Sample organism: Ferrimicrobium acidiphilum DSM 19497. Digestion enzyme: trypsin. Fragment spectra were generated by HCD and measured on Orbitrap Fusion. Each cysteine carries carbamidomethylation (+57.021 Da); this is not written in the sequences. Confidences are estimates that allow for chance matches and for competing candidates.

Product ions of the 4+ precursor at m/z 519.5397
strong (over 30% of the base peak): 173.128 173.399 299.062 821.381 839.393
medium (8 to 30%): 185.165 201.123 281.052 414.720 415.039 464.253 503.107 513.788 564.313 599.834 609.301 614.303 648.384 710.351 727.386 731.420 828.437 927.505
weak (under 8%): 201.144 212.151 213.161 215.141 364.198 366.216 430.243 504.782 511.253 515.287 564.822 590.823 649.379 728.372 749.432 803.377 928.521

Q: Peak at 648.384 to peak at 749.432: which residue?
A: Measured gap 101.048 versus residue mass 101.048: a match to threonine (T).

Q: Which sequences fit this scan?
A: IVAHAGVTQATVVTLGSHSAR (prob. 99%)

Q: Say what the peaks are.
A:
y8 828.437
y6 614.303
y7-NH3 710.351
y7 727.386
y9 927.505
y10^2 513.788
y9^2 464.253
b7 648.384
y8^2 414.720
y11^2 564.313
y12^2 599.834
b15^2 731.420
a2 185.165
b8-H2O^2 366.216
prec-NH3^4 515.287
y7^2 364.198
b9-H2O^2 430.243
b8 749.432
y10-H2O^2 504.782
y12-H2O^2 590.823
b2 213.161

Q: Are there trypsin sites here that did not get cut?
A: Missed sites: 0.